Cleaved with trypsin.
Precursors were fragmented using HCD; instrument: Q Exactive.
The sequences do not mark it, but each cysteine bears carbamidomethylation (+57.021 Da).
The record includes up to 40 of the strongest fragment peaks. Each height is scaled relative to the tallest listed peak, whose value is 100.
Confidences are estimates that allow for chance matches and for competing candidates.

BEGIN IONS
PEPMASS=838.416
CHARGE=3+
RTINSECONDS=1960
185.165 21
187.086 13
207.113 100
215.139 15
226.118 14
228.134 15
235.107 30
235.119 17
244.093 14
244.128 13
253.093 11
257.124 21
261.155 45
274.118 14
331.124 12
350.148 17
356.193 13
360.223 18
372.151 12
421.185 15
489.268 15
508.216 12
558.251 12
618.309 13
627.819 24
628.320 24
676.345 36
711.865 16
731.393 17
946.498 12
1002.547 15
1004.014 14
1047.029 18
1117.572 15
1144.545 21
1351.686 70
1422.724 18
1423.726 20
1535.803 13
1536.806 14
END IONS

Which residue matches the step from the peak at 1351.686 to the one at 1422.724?
Subtraction gives 71.038, which matches the residue mass of alanine (A) (71.037).

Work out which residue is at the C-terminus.
Residue: lysine (K).

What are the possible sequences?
{"AYWSDGAQVLAPHDTGIIEEVNK": 0.99}

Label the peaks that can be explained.
207.113 [a2] | 228.134 [int(QV)] | 235.107 [b2] | 235.119 [int(PH)] | 244.093 [int(DGA)] | 244.128 [y2-NH3] | 253.093 [int(HD)] | 257.124 [int(GAQ)] | 261.155 [y2] | 274.118 [int(WS)] | 331.124 [int(SDGA)] | 350.148 [int(YW)] | 356.193 [int(GAQV)] | 360.223 [y3] | 372.151 [int(DGAQ)] | 421.185 [b3] | 489.268 [y4] | 508.216 [b4] | 618.309 [y5] | 627.819 [y11^2] | 628.320 [y11^2 13C] | 676.345 [y12^2] | 711.865 [y13^2] | 731.393 [y6] | 1002.547 [y9] | 1047.029 [y20^2] | 1117.572 [y10] | 1144.545 [b11-H2O] | 1351.686 [y12] | 1422.724 [y13] | 1423.726 [y13 13C] | 1535.803 [y14] | 1536.806 [y14 13C]

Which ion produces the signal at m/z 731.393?
m/z 731.393 is y6: the last 6 residues (IEEVNK), charge 1+.

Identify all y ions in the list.
y2, y3, y4, y5, y6, y9, y10, y11, y12, y13, y14 and y20.